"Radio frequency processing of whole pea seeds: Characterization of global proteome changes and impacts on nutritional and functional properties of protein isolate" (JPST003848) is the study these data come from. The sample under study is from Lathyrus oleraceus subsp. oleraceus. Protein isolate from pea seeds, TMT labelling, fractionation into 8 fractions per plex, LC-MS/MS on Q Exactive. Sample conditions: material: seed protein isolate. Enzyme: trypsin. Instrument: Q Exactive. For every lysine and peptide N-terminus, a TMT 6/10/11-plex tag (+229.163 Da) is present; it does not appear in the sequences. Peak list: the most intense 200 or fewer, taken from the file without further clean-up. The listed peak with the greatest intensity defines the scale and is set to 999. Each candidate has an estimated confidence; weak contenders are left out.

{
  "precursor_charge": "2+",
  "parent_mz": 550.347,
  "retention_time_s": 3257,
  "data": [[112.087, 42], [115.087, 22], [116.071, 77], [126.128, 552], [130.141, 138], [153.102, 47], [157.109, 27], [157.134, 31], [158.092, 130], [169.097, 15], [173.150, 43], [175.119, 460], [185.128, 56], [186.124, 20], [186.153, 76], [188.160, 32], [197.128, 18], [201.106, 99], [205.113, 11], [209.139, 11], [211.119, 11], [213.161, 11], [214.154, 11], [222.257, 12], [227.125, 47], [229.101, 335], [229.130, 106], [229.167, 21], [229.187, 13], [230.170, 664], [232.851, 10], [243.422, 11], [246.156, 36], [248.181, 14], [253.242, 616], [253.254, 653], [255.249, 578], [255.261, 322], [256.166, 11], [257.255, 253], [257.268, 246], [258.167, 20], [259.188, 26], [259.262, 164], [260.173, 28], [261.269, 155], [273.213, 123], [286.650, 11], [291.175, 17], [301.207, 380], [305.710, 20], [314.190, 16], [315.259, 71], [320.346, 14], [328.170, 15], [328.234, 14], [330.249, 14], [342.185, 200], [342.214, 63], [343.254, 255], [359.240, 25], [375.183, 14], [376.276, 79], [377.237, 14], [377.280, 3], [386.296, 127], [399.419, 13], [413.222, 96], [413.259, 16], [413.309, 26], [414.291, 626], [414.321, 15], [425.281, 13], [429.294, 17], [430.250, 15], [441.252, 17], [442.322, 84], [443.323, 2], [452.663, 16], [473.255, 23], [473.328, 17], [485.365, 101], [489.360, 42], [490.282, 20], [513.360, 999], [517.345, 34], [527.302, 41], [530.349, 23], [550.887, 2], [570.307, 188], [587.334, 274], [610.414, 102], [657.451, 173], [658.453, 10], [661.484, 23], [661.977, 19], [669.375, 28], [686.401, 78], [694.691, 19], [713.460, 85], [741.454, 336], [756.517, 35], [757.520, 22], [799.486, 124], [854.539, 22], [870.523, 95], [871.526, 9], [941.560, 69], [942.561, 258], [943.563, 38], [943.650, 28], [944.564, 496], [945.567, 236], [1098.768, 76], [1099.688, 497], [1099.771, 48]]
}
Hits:
- ALVPMIAR, 0.99
Chemical formula: C47[13C]4H91N12[15N]O11S | Calculated monoisotopic mass: 1098.6786 Da | Matched intensity: 50% | Precursor neutral mass: 1098.679 Da | Peptide ends: one end was not made by the enzyme | Stretches of unproven order: none
Fragment annotation: immonium R-NH3 = 112.087, reporter = 126.128, reporter = 130.141, y1-H2O = 157.109, y1-NH3 = 158.092, y1 = 175.119, y2-NH3 = 229.130, intact tag = 230.170, y2 = 246.156, a1 = 273.213, b1 = 301.207, VPM internal = 328.170, PMI internal = 342.185, y3-NH3 = 342.214, y3 = 359.240, a2 = 386.296, PMIA internal = 413.222, b2 = 414.291, LVPM internal = 441.252, y4-NH3 = 473.255, a3 = 485.365, y4 = 490.282, b3 = 513.360, y5-NH3 = 570.307, y5 = 587.334, b4 = 610.414, y6-NH3 = 669.375, y6 = 686.401, a5 = 713.460, b5 = 741.454, y7 = 799.486, b6 = 854.539, prec = 1099.688